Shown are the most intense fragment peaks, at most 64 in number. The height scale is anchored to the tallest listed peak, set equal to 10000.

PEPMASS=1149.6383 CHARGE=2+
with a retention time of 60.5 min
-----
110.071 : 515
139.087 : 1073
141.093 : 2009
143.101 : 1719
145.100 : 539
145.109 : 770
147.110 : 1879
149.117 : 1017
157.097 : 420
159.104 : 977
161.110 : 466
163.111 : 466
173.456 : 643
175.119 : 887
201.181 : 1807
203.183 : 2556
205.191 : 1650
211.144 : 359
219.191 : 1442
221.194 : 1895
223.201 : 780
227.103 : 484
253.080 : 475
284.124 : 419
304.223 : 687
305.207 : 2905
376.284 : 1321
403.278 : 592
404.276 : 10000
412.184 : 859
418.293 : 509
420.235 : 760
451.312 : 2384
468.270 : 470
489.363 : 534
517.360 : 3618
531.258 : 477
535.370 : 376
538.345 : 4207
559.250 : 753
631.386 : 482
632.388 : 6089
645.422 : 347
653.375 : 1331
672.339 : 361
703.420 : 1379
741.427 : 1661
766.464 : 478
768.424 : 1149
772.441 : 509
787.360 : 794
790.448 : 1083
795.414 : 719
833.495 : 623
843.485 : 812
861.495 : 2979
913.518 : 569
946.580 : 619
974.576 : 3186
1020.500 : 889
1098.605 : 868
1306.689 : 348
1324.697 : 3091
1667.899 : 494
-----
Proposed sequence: (+304.21)-VLN(+0.98)ASAIPEGQFIDSK(+304.21) - 99%
Mods: an iTRAQ 8-plex tag on the N-terminus, deamidation on N3 and an iTRAQ 8-plex tag on K16
Formula: C89[13C]14H168N24[15N]2O32
Error: -4.7 ppm
Intensity explained: 56%
Bonds covered: 13 of 15
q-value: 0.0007
Observed mass: 2297.262 Da
Fragment matches: 211.144 (int(IP)); 227.103 (int(PE)); 284.124 (int(PEG)); 376.284 (a1+); 404.276 (b1+); 451.312 (y1+); 489.363 (a2+); 517.360 (b2+); 538.345 (y2+); 559.250 (int(PEGQF)); 632.388 (b3+); 653.375 (y3+); 703.420 (b4+); 766.464 (y4+); 772.441 (b5-H2O+); 790.448 (b5+); 833.495 (a6+); 843.485 (b6-H2O+); 861.495 (b6+); 913.518 (y5+); 946.580 (a7+); 974.576 (b7+); 1098.605 (y7+); 1306.689 (y9-H2O+); 1324.697 (y9+)

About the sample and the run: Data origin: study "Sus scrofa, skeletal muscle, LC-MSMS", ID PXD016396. Sample species: Sus scrofa domesticus. Recorded for this sample: run type: fraction series; strain: Duroc x Landrace x Large White crossbred; material: longissimus dorsi skeletal muscle; multiplexed diets: control (1.31% lysine), lysine deficiency (0.83% lysine), lysine rescue, pooled reference; fraction: 12. The proteins were cleaved with trypsin. The instrument was Orbitrap Fusion, and the fragmentation method was HCD.